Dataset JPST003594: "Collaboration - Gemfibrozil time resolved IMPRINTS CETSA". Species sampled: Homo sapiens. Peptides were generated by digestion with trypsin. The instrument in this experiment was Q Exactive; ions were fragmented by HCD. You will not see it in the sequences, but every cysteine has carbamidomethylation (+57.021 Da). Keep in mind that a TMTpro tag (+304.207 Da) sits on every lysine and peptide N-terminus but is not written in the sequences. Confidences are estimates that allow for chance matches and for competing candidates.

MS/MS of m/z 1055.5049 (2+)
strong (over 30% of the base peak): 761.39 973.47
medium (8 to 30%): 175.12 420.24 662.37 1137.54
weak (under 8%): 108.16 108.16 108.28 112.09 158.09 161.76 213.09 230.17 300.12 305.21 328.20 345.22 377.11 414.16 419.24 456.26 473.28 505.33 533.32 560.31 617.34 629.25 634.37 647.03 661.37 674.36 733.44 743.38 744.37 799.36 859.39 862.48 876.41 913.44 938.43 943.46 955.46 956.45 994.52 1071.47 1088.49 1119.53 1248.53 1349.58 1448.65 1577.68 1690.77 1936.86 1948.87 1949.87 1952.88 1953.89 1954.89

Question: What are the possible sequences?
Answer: DLEVTCDPDSGGSQGLR
Match confidence: confident, 99%

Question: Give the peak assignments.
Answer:
R-NH3 immonium: 112.09
y1-NH3: 158.09
y1: 175.12
int(DP): 213.09
int(PDS): 300.12
whole tag: 305.21
y3-NH3: 328.20
y3: 345.22
int(TCD): 377.11
int(PDSGG): 414.16
b1: 420.24
y4-NH3: 456.26
y4: 473.28
a2: 505.33
b2: 533.32
y5: 560.31
y6: 617.34
a3: 634.37
b3: 662.37
y7: 674.36
y8-H2O: 743.38
y8-NH3: 744.37
y8: 761.39
y9-NH3: 859.39
b5: 862.48
y9: 876.41
y10-H2O: 955.46
y10-NH3: 956.45
y10: 973.47
y11-NH3: 1071.47
y11: 1088.49
b7-H2O: 1119.53
b7: 1137.54
y12: 1248.53
y13: 1349.58
y14: 1448.65
y15: 1577.68
y16: 1690.77

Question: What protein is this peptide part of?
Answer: 182 kDa tankyrase-1-binding protein (TNKS1BP1, Q9C0C2), residues 1319 to 1335.

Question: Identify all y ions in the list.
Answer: y1, y3, y4, y5, y6, y7, y8, y9, y10, y11, y12, y13, y14, y15 and y16.

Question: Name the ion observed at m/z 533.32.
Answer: The annotation at m/z 533.32 is b2, which stands for the first 2 residues (DL), charge 1+.